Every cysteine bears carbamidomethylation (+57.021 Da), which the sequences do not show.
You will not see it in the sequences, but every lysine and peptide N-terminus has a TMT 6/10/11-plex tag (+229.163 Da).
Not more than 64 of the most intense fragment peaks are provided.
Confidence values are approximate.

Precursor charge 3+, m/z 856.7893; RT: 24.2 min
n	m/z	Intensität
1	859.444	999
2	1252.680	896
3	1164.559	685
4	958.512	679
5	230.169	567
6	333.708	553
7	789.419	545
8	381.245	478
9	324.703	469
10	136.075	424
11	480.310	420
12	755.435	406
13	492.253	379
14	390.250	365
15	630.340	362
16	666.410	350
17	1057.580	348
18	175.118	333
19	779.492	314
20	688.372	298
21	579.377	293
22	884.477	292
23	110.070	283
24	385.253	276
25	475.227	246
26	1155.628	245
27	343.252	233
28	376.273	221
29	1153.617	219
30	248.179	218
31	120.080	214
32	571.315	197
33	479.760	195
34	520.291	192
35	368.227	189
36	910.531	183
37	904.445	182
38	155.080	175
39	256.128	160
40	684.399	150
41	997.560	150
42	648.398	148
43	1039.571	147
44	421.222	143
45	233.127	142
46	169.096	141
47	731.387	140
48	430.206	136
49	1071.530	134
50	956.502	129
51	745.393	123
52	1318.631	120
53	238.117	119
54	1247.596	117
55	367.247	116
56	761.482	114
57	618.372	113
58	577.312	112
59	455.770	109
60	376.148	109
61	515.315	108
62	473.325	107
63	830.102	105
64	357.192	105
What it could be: {"LHVSLMENYPGTLEALGEPIR": "very strong, 99%"}
Molecular formula: C112[13C]4H187N28[15N]O34S
Calculated mass: 2567.3620 Da
Precursor error: -6.2 ppm
Matched intensity: 56%
Bond coverage: 17 of 20
Precursor neutral mass: 2567.346 Da
Order taken from the database: G11-T12, G17-E18, P19-I20
Annotated peaks: 1252.68: y12, 230.17: intact tag, 333.71: b4 2+, 381.25: b5-H2O 2+, 324.70: b4-H2O 2+, 136.08: imm Y, 480.31: b2, 755.44: y7, 390.25: b5 2+, 666.41: b4, 175.12: y1, 779.49: b5, 579.38: b3, 884.48: y8, 110.07: imm H, 385.25: y3, 1155.63: y11, 343.25: b1, 1153.62: b8, 571.32: y5, 520.29: b7 2+, 368.23: y3-NH3, 910.53: b6, 155.08: int PG, 256.13: int PGT, 684.40: y6, 997.56: y9, 648.40: b4-H2O, 1039.57: b7, 238.12: int PGT-H2O, 761.48: b5-H2O, 577.31: b8 2+, 455.77: b6 2+

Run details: The proteins had been digested by trypsin. Fragmented by HCD.